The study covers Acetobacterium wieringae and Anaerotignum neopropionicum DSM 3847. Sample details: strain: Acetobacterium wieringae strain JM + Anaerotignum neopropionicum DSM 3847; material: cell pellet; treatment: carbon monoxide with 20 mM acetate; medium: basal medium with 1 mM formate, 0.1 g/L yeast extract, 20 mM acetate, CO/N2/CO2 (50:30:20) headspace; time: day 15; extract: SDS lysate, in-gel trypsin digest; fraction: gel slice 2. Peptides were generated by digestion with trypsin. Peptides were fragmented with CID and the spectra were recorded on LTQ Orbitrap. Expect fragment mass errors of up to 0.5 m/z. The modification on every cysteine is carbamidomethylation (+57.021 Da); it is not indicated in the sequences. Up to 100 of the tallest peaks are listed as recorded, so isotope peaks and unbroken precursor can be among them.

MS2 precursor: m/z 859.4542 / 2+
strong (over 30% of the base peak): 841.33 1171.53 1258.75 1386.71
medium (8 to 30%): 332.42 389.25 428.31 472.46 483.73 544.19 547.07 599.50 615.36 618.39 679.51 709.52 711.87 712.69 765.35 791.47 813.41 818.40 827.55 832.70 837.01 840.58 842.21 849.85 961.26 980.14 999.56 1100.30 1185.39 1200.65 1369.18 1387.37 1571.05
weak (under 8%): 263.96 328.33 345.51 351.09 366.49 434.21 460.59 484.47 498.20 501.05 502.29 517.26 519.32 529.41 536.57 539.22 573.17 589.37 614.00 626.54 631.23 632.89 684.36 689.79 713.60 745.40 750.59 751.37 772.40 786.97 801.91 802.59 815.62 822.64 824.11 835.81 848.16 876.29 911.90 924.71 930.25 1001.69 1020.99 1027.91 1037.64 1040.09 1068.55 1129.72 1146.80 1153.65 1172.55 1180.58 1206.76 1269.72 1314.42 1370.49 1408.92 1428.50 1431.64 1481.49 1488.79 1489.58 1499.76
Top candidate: M[+15.9949]AIQSPLLETTIEGAK (near certain)
Modifications: oxidation on M1
Elemental formula: C74H128N18O26S
Calculated monoisotopic mass: 1716.8968 Da
Precursor mass error: -1.7 ppm
Explained intensity: 33%
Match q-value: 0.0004
Neutral mass: 1716.894 Da
What each peak is:
y12: 1258.75
y11: 1171.53
y13: 1386.71
y9-H2O++: 472.46
b5: 547.07
b3: 332.42
y15: 1571.05
b9: 999.56
y6: 618.39
y14: 1499.76
a5: 519.32
y11 isotope: 1172.55
y11-H2O: 1153.65
y5: 517.26